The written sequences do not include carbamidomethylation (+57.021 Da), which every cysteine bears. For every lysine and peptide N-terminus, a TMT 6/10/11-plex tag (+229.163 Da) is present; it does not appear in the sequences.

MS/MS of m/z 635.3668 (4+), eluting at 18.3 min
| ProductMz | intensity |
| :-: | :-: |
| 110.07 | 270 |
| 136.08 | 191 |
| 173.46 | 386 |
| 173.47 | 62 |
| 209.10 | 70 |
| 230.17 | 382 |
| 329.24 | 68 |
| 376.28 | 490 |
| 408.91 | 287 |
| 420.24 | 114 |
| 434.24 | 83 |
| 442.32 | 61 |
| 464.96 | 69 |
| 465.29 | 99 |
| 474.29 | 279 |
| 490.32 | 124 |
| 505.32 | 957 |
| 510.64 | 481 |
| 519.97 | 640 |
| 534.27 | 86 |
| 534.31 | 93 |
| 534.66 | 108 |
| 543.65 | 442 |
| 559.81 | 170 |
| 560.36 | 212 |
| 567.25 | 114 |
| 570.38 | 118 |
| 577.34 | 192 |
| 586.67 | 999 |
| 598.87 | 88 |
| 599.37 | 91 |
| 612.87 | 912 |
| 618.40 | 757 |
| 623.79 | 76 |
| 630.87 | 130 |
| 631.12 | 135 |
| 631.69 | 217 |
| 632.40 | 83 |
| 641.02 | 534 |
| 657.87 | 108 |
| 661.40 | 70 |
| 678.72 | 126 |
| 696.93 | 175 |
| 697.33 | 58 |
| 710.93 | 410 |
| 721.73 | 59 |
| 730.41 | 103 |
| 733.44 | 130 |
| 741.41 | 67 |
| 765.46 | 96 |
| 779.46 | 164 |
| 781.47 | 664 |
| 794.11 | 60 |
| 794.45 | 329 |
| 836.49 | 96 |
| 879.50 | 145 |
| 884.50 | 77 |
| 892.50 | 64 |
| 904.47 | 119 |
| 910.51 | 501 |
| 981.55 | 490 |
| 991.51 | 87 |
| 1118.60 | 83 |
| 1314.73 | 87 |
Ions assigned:
376.28  y1
505.32  y2
618.40  y3
781.47  y4
910.51  y5
981.55  y6
1118.60  y7
559.81  y7(2+)
1314.73  y9
657.87  y9(2+)
836.49  y10(2+)
329.24  b1
442.32  b2
570.38  b3
730.41  b4
434.24  b5(2+)
612.87  b6(2+)
408.91  b6(3+)
661.40  b7(2+)
710.93  b8(2+)
474.29  b8(3+)
779.46  b9(2+)
519.97  b9(3+)
543.65  b10(3+)
879.50  b11(2+)
586.67  b11(3+)
641.02  b12(3+)
678.72  b13(3+)
721.73  b14(3+)
892.50  y5-18
630.87  precursor-18(4+)
631.12  precursor-17(4+)
209.10  internal HA
697.33  internal PVHAEY
110.07  Imm-H
136.08  Imm-Y
230.17  cleaved tag
Putative peptide: VLQCHKPVHAEYLEK
Certainty: near certain, 99%
Modified residues: only the fixed ones; Formula: C107[13C]12H191N26[15N]3O29S; Mass error: -0.6 ppm; Matched intensity: 75%; Bonds covered: 14 of 14; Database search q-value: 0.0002

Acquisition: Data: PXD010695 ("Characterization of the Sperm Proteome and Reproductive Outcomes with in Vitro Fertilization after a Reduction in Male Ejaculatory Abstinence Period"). The sample material stems from Homo sapiens. The study asks why semen from a short ejaculatory abstinence gives better sperm quality and IVF outcomes. Normal men gave a semen sample after 3–7 days of abstinence and a second one after 1–3 hours, and sperm proteomes and protein lysine modifications were compared between the two abstinence periods. Sample details: material: sperm from semen; clinical group: normal. The protease here was trypsin. Fragmentation was carried out by HCD, with Orbitrap Fusion as the instrument.